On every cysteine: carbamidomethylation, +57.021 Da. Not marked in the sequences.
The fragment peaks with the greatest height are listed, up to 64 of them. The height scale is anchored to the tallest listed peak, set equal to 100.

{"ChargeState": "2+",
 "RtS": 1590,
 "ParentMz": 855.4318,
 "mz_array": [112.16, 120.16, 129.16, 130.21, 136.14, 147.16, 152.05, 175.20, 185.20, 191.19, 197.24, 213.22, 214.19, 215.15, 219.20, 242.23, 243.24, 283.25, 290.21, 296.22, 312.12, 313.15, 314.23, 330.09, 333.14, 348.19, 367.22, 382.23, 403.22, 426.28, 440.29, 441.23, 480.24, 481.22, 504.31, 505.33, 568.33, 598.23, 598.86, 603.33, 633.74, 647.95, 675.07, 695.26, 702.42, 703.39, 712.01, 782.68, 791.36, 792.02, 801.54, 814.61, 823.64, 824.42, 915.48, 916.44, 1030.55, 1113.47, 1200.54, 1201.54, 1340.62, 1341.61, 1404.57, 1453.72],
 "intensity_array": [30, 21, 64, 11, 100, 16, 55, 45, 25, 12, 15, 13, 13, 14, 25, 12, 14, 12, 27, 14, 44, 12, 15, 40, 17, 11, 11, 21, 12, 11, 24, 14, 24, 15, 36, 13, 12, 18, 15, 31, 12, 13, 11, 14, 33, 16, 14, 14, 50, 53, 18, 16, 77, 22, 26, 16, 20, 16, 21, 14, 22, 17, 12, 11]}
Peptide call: KLGM[Oxidation]SM[Oxidation]DNVVVTLDR
Match confidence: confident, 99%
Theoretical neutral mass: 1708.8488 Da | Error: +0.1 ppm | Explained intensity: 24% | Bond coverage: 11 of 14 | Protein's organism: Escherichia coli | Neutral mass: 1708.849 Da | Order not shown by the fragments: G3-M6
Annotated peaks:
y1 175.20
a2 214.19
b2 242.23
y2 290.21
y3 403.22
y4 504.31
y5 603.33
y6 702.42
y6 isotope 703.39
y14++ 791.36
y7 801.54
y8 915.48
y8 isotope 916.44
y9 1030.55

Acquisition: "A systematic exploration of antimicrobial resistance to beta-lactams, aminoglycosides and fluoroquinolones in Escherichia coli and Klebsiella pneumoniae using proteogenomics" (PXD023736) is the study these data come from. Sample: Escherichia coli. Sample conditions: material: cell pellet; medium: Mueller-Hinton II broth; time: overnight culture. Protease: trypsin. The measurements used Orbitrap Fusion Lumos as the mass spectrometer and HCD for fragmentation. Fragment tolerance: 0.5 m/z.